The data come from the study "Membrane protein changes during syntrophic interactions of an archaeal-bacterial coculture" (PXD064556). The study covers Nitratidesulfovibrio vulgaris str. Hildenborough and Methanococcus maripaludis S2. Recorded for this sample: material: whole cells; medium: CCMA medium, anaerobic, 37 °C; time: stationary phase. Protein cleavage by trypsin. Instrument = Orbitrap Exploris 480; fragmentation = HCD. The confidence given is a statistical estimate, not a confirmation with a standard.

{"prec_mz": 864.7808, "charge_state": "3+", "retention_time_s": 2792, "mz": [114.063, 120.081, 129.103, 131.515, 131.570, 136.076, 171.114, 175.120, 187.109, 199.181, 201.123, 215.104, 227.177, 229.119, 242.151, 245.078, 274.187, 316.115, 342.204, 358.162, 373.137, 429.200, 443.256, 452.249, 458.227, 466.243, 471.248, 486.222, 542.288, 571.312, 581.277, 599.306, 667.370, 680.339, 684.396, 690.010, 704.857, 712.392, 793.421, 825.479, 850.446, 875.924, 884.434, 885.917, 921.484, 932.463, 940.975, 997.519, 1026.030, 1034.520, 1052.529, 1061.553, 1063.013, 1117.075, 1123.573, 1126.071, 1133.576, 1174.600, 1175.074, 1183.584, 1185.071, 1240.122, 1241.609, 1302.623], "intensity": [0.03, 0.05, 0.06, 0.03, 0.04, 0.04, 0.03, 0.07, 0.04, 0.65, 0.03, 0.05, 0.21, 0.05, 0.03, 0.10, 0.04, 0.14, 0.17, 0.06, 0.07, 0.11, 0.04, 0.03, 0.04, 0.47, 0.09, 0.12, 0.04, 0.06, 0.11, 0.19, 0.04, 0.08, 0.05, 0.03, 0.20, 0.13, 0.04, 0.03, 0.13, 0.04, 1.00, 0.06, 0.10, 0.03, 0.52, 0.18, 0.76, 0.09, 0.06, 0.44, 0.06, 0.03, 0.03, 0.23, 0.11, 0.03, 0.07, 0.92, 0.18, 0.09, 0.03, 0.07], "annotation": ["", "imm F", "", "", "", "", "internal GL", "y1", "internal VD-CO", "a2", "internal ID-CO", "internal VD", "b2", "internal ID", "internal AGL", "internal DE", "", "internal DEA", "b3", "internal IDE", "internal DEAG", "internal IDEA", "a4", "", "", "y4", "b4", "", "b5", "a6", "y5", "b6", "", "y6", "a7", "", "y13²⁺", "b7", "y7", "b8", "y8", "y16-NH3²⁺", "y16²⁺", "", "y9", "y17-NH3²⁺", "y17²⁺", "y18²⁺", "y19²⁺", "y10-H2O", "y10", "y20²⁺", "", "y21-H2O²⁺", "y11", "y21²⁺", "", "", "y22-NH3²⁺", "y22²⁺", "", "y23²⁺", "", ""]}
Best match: IIDEAGLLPFDREAMAGLVDFGSR, probability 99%
PTMs: none
Elemental formula: C115H182N30O36S
Mass error: +5.9 ppm
Intensity explained: 89%
Backbone bonds with an ion: 18 of 23
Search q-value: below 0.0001
Protein match: endopeptidase La (DVU_1893, Q72AU7)
Measured neutral mass: 2591.321 Da